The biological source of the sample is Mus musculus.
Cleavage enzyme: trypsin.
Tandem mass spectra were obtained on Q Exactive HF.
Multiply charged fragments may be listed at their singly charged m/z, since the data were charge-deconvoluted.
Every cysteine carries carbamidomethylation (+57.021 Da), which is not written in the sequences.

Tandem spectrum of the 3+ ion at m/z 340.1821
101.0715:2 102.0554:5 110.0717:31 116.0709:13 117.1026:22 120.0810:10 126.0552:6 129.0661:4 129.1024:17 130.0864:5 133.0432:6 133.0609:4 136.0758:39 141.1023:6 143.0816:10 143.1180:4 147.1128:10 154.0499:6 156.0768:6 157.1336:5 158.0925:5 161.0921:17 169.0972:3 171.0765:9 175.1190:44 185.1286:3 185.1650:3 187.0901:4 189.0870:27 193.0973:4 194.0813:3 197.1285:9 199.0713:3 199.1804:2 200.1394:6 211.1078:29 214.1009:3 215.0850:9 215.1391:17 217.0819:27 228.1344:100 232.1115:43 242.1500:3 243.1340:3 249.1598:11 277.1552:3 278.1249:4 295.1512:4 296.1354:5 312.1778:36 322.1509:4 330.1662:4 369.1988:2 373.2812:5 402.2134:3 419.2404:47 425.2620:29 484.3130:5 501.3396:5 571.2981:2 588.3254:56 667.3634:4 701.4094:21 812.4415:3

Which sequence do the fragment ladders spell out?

For precursor m/z 340.1821 and charge 3+: neutral mass 1017.524 Da.

y series (read from the C-terminus; start 19.018, water plus a proton):
y1 175.1190: +156.1012 = R
y2 312.1778: +137.0588 = H
y3 425.2620: +113.0842 = L/I
y4 588.3254: +163.0634 = Y
y5 701.4094: +113.0840 = L/I
From the final y ion to the whole peptide (MH+): 317.12 = a gap (could be M + W, in either order)

Partial sequence: [gap 317.12]LYLHR. Any L could be I.

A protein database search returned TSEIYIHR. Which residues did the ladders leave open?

TSE weighs 317.122, for the gap of 317.12.
The peptide's calculated mass is 1017.524 Da.

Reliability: confident
Identified fragments: y4 = 588.3254, y1 = 175.1190, imm Y = 136.0758, y2 = 312.1778, imm H = 110.0717, y3 = 425.2620, b2 = 189.0870, y5 = 701.4094, a2 = 161.0921, b2-H2O = 171.0765, imm E = 102.0554, y1-NH3 = 158.0925, y2-NH3 = 295.1512, internal SEI = 330.1662, y6-H2O = 812.4415, y4-NH3 = 571.2981